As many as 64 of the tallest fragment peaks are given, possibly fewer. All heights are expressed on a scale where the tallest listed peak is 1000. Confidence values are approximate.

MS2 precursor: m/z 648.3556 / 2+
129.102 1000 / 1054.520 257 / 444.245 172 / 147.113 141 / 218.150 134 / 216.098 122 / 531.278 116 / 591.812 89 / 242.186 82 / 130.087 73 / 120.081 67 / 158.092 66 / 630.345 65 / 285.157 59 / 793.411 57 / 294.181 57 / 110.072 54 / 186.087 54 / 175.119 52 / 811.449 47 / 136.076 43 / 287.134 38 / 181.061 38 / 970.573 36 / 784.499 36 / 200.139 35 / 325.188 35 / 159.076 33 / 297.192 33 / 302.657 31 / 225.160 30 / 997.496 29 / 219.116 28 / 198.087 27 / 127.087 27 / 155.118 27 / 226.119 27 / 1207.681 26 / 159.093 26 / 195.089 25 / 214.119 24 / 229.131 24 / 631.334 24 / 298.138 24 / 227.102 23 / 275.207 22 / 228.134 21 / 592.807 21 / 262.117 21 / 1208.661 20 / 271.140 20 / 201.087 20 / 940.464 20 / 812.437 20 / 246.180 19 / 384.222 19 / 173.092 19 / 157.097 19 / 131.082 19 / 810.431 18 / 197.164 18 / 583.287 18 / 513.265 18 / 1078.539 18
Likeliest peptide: LKGGFYVSPEAK [99%]
PTMs: none
Error: +3.5 ppm
Backbone bonds with an ion: 9 of 11
Precursor neutral mass: 1294.697 Da
Order not fixed by the main ion series: G4-F5, P9-E10
Annotated peaks: 120.081 Imm-F; 129.102 y1-H2O; 130.087 y1-NH3; 136.076 Imm-Y; 147.113 y1; 200.139 y2-H2O; 218.150 y2; 225.160 b2-NH3; 242.186 b2; 262.117 GGF internal; 298.138 PEA internal; 444.245 y4; 513.265 y5-H2O; 531.278 y5; 591.812 y11 2+; 630.345 y6; 793.411 y7; 997.496 y9; 1054.520 y10

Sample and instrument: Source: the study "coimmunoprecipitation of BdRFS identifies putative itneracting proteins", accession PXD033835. The material is from Brachypodium distachyon. Experimental condition: material: leaf; health: healthy; extract: co-immunoprecipitation eluate, in-gel trypsin digest. Proteins were proteolysed with trypsin. The mass spectrometer used was Q Exactive HF, with HCD as the fragmentation method.